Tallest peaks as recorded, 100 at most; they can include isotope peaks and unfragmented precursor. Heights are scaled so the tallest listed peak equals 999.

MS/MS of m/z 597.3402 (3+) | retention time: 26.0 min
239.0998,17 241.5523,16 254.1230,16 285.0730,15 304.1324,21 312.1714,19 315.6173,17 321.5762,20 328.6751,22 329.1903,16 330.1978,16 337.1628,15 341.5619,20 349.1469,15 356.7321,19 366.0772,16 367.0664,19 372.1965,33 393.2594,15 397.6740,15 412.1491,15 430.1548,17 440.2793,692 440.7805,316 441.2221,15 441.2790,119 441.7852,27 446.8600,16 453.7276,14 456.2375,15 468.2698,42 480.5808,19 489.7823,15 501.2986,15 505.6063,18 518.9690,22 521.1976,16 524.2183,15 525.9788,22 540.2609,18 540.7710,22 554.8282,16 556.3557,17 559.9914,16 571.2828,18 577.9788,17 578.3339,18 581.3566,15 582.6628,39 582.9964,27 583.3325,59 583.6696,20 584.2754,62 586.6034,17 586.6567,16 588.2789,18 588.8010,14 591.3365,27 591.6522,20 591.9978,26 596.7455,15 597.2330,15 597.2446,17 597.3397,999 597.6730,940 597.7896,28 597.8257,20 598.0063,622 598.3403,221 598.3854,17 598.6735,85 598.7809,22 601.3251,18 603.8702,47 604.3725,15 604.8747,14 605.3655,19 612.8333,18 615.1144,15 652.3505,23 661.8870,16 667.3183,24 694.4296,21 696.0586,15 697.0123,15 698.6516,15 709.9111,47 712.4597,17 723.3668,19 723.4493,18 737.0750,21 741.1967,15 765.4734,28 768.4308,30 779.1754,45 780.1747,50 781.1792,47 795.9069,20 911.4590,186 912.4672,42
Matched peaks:
329.1903  y(3)
440.2793  y(8) 2+
603.8702  y(11) 2+
709.9111  y(13) 2+
372.1965  b(3)
584.2754  b(5)
911.4590  b(8)
456.2375  b(8) 2+
312.1714  y(3)-NH3
468.2698  y(4)-NH3
581.3566  y(5)-NH3
694.4296  y(6)-NH3
765.4734  y(7)-NH3
591.3365  precursor-H2O 3+
591.6522  precursor-NH3 3+
597.3397  precursor 3+
440.7805  y(8) 2+ isotope
441.2790  y(8) 2+ 2nd isotope
441.7852  y(8) 2+ 3rd isotope
597.6730  precursor 3+ isotope
598.0063  precursor 3+ 2nd isotope
598.3403  precursor 3+ 3rd isotope
604.3725  y(11) 2+ isotope
604.8747  y(11) 2+ 2nd isotope
912.4672  b(8) isotope
Likeliest peptide: TNRPDVLDPALLRPGR (fairly high)
Modified residues: none; Theoretical neutral mass: 1788.9959 Da; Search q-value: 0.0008; Measured neutral mass: 1788.999 Da; Termini: one end was not made by the enzyme; Order not shown by the fragments: T1-R3, P4-D5, V6-D8, P9-R13, P14-R16

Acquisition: Endogenous peptides loaded on EvoTips; EvoSep One 30 samples-per-day method on a C18 Endurance column (15 cm), 44 min gradient; timsTOF Pro positive mode with TIMS and PASEF data-dependent acquisition, m/z 100-1700. Which instrument? timsTOF Pro.